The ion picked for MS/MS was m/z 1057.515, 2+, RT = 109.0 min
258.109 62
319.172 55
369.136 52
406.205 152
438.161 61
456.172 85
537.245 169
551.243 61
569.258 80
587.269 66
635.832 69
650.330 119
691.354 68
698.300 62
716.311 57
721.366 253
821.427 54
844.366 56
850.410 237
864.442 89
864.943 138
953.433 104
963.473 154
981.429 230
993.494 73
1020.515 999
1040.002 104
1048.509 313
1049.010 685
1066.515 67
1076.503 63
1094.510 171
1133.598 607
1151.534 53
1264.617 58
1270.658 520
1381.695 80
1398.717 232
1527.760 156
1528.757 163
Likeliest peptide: EGAESLEQHLGLEALMSSGR, probability 0.99
PTMs: none
Elemental formula: C87H144N26O33S
Calculated monoisotopic mass: 2113.0110 Da
Matched intensity: 92%
Bond coverage: 14 of 19
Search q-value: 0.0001
Organism: Homo sapiens
Order taken from the database: E1-A3, S5-L6, S18-R20
Assignments: 258.109 b3, 319.172 y3, 406.205 y4, 456.172 b5-18, 537.245 y5, 569.258 b6-18, 587.269 b6, 635.832 y12(2+), 650.330 y6, 691.354 y13-17(2+), 698.300 b7-18, 716.311 b7, 721.366 y7, 844.366 b8, 850.410 y8, 864.442 y16(2+), 864.943 y16(2+) isotope, 953.433 a9, 981.429 b9, 1020.515 y10, 1048.509 parent-18(2+), 1049.010 parent-17(2+), 1066.515 a10, 1076.503 b10-18, 1094.510 b10, 1133.598 y11, 1151.534 b11, 1264.617 b12, 1270.658 y12, 1381.695 y13-17, 1398.717 y13, 1527.760 y14, 1528.757 y14 isotope

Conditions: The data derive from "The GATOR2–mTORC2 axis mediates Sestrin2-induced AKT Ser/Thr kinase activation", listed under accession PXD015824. Origin (species): Homo sapiens. The sample: strain: HepG2; material: cell lysate; extract: anti-Flag pull-down; time: 24 h after adenovirus. Enzyme used for proteolysis: trypsin. The mass spectrometer used was Orbitrap Fusion, with HCD as the fragmentation method.